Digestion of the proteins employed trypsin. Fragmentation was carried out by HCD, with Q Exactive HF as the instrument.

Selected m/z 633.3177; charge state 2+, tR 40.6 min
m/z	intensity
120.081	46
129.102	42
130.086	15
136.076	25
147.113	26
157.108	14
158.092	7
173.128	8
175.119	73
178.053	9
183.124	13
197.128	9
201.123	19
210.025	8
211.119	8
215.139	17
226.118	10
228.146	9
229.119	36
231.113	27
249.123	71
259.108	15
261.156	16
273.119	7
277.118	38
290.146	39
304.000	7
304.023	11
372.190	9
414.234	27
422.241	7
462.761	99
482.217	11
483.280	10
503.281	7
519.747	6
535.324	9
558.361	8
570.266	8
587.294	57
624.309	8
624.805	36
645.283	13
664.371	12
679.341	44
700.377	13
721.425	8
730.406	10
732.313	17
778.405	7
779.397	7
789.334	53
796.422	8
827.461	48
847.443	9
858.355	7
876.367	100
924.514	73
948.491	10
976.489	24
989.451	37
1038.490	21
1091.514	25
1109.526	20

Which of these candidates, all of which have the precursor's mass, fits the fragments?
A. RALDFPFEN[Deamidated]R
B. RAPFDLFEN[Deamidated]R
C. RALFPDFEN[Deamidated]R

Candidate B.

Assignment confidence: 0.99
What each peak is: immonium F = 120.081 | y1-H2O = 157.108 | y1-NH3 = 158.092 | y1 = 175.119 | b2-NH3 = 211.119 | b2 = 228.146 | y2-NH3 = 273.119 | y2 = 290.146 | y8++ = 519.747 | b5-NH3 = 570.266 | b5 = 587.294 | precursor-H2O++ = 624.309 | precursor-NH3++ = 624.805 | y5 = 679.341 | b6 = 700.377 | b7 = 847.443 | a8 = 948.491 | b8 = 976.489 | y8 = 1038.490 | b9 = 1091.514 | y9 = 1109.526